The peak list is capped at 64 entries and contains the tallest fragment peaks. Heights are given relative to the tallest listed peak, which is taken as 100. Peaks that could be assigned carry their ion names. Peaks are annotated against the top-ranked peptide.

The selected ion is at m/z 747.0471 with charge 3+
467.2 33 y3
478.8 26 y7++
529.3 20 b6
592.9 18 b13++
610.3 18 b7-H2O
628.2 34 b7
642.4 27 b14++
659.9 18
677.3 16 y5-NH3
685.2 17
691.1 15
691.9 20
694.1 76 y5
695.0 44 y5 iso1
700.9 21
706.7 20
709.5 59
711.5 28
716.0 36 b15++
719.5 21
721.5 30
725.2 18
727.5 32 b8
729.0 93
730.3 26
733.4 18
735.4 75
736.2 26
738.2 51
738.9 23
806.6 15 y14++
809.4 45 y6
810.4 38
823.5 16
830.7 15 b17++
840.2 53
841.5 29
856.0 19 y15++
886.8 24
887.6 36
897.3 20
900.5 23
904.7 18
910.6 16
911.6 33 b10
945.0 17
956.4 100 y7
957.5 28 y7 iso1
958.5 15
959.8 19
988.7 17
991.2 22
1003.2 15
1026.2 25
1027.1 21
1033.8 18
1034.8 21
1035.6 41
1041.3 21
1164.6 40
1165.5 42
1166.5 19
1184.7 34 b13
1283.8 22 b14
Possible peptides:
  VASGDVVVLATDGVFDNLYER [99%]
Elemental formula: C99H155N25O34; Calculated monoisotopic mass: 2238.1168 Da; Error: +1.2 ppm; Explained intensity: 36%; Backbone bonds with an ion: 10 of 20; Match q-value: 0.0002; Species: Ceratopteris richardii; Order taken from the database: V1-V6, L9-A10, T11-G13, Y19-R21

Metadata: This sample is of Ceratopteris richardii origin. Proteolytic enzyme: trypsin. Mass spectrometer used: Orbitrap Fusion. Expect fragment mass errors of up to 0.5 m/z.